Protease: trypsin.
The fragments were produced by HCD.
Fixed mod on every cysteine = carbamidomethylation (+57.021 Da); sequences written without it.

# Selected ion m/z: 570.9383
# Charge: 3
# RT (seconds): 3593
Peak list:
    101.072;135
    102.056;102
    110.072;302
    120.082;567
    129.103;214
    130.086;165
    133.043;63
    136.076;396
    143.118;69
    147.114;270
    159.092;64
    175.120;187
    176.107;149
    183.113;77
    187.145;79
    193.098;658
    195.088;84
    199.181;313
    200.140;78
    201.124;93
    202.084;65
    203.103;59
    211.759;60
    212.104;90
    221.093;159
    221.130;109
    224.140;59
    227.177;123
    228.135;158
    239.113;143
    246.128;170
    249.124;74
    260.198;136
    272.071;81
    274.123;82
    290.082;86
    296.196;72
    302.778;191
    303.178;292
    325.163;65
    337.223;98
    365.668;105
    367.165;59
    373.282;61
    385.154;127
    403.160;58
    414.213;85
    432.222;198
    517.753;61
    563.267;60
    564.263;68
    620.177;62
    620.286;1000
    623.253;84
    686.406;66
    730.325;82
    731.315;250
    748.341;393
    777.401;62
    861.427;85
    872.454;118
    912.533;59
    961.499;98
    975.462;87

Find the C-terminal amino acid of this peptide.
Arginine (R)

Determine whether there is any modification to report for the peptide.
Modifications to report: none.

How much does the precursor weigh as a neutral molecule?
The neutral mass is 1709.793 Da, from (m/z − 1.00728) × 3.

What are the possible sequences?
  GYECILNIQGMEQR 0.99

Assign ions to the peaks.
175.120 y1 +R
303.178 y2 +Q
432.222 y3 +E
563.267 y4 +M
620.286 y5 +G
748.341 y6 +Q
861.427 y7 +I
975.462 y8 +N
221.093 b2 +GY
623.253 b5 +ECI
414.213 y3-H2O
730.325 y6-H2O
731.315 y6-NH3
365.668 y6-H2O++
193.098 a2
199.181 IL-CO internal
200.140 LN-CO internal
227.177 IL internal
228.135 LN internal
246.128 CI-CO internal
272.071 EC-H2O internal
274.123 CI internal
290.082 EC internal
101.072 Q immonium
102.056 E immonium
133.043 C(cam) immonium
136.076 Y immonium

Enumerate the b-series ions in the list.
b2 and b5.

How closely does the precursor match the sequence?
Calculation gives m/z 570.9361, hence an error of +3.8 ppm.